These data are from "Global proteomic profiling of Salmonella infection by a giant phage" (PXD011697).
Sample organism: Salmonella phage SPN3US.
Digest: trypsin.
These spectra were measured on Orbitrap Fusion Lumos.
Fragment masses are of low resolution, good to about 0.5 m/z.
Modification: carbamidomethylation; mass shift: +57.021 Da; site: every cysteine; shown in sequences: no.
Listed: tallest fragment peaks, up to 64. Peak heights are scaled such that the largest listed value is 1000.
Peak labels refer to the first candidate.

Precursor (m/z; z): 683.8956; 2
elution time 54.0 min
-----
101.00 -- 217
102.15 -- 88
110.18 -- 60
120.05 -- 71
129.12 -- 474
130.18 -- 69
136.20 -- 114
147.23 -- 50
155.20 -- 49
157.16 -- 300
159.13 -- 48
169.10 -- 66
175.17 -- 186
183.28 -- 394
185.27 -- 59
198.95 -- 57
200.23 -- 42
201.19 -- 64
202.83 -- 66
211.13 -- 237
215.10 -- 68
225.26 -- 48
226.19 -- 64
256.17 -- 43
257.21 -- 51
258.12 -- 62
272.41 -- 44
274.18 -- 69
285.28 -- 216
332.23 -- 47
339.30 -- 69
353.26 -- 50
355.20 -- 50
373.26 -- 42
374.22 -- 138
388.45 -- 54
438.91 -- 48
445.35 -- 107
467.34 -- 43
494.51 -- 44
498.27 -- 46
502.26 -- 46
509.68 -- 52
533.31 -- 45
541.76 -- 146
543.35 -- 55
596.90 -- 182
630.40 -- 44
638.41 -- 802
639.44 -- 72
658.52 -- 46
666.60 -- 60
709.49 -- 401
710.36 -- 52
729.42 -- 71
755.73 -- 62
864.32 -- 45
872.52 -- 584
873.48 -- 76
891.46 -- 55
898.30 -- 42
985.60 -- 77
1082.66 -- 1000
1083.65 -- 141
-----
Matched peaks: y1 (175.17), y2 (274.18), y3 (373.26), y6 (638.41), y7 (709.49), y8 (872.52), y9 (985.60), y10 (1082.66), y10^2 (541.76), b2 (157.16), b3 (285.28), b6 (658.52), b7 (729.42), y2-H2O (256.17), a2 (129.12), a5 (467.34), a6 (630.40), Y immonium (136.20), y6 13C (639.44), y7 13C (710.36), y8 13C (873.48), y10 13C (1083.65)
First choice: GVQPIYAPAPVVR (firm, 99%)
Mods: none; Chemical formula: C64H103N17O16; Observed mass: 1365.777 Da; Stretches of unproven order: G1-V2, P8-P10